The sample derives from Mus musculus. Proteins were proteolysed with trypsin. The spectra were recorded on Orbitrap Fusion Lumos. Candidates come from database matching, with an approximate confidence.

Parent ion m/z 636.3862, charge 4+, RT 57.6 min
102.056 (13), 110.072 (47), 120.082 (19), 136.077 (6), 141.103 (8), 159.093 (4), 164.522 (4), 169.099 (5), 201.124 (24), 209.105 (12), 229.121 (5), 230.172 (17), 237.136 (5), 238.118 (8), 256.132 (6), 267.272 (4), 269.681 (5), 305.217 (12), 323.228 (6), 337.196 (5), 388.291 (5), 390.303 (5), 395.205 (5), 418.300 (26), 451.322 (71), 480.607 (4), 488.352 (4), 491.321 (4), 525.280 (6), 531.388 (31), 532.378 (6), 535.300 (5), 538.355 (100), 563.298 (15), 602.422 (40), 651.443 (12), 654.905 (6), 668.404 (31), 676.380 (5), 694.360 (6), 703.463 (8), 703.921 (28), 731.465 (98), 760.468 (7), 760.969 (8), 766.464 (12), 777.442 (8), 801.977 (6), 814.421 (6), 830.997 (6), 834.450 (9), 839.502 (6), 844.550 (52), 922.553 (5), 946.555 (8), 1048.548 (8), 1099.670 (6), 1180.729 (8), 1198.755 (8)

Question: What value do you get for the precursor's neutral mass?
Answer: 2541.516 Da, the result of (m/z minus 1.00728) times 4.

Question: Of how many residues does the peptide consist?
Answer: 19 residues.

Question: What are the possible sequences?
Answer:
1. [+304.2071]-LLAELPASVHALTGVDLSK[+304.2071] (prob. 99%)

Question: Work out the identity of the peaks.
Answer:
451.322,y1
538.355,y2
269.681,y2(2+)
651.443,y3
766.464,y4
922.553,y6
418.300,b1
531.388,b2
602.422,b3
731.465,b4
844.550,b5
1099.670,b8
1198.755,b9
668.404,b10(2+)
703.921,b11(2+)
760.468,b12(2+)
839.502,b14(2+)
946.555,b16(2+)
1180.729,b9-H2O
801.977,b13-H2O(2+)
390.303,a1
141.103,int(PA-CO)
169.099,int(PA)
201.124,int(LS)
209.105,int(HA)
229.121,int(DL)
237.136,int(VH)
238.118,int(PAS-H2O)
256.132,int(PAS)
395.205,int(ASVH)
563.298,int(PASVHA)
102.056,E immonium
110.072,H immonium
305.217,intact tag
760.969,b12(2+) M+1

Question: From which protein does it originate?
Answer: Flotillin-2 (Flot2, Q60634), residues 398 to 416.